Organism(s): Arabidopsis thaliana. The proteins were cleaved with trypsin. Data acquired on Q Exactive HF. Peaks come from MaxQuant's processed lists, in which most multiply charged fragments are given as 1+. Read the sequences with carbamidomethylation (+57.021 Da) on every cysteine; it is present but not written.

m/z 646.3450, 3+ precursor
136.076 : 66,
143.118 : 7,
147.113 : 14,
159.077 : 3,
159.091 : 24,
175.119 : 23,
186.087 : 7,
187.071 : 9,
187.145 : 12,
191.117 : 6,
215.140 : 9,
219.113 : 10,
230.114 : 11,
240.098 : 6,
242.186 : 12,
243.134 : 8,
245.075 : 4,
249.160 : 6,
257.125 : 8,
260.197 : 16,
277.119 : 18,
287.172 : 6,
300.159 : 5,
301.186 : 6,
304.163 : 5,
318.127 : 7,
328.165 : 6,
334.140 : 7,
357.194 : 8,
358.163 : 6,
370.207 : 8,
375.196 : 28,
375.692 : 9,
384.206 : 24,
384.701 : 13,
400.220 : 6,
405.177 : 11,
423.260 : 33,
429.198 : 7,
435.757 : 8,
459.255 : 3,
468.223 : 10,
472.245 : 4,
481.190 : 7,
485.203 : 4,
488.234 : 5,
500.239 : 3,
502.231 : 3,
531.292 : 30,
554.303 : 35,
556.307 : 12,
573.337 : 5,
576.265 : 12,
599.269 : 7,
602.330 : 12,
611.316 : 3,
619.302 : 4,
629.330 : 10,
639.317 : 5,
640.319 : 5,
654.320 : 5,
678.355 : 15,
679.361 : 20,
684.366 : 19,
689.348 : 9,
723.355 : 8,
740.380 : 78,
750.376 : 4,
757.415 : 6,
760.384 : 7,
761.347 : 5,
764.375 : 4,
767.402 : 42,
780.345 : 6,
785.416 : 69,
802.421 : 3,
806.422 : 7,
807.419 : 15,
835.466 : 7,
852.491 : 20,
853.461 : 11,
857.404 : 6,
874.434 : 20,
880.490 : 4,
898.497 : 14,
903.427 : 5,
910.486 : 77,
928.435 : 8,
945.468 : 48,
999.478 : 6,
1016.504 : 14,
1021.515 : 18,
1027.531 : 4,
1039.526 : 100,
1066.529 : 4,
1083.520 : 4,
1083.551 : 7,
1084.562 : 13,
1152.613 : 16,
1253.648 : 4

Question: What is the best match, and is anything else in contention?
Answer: LKGEQQTIEGLWMYLK
Probability correct: 99%
Lower-ranked matches: none found

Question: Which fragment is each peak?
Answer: 147.113 is y1+, 260.197 is y2+, 423.260 is y3+, 554.303 is y4+, 740.380 is y5+, 853.461 is y6+, 910.486 is y7+, 1039.526 is y8+, 1152.613 is y9+, 1253.648 is y10+, 242.186 is b2+, 556.307 is b5+, 684.366 is b6+, 785.416 is b7+, 898.497 is b8+, 1027.531 is b9+, 1084.562 is b10+, 723.355 is y5-NH3+, 1021.515 is y8-H2O+, 767.402 is b7-H2O+, 384.206 is b7-H2O++, 384.701 is b7-NH3++, 880.490 is b8-H2O+, 757.415 is a7+, 159.077 is int(GE-CO), 187.071 is int(GE), 187.145 is int(TI-CO), 215.140 is int(TI), 230.114 is int(QT), 243.134 is int(IE), 257.125 is int(QQ), 318.127 is int(WM), 357.194 is int(GLW), 481.190 is int(WMY), 488.234 is int(GLWM), 136.076 is Y immonium, 159.091 is W immonium

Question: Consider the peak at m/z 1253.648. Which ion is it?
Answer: At m/z 1253.648 the ion is y10+, which denotes the last 10 residues (TIEGLWMYLK), charge 1+.

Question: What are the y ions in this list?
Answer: y1, y2, y3, y4, y5, y6, y7, y8, y9 and y10.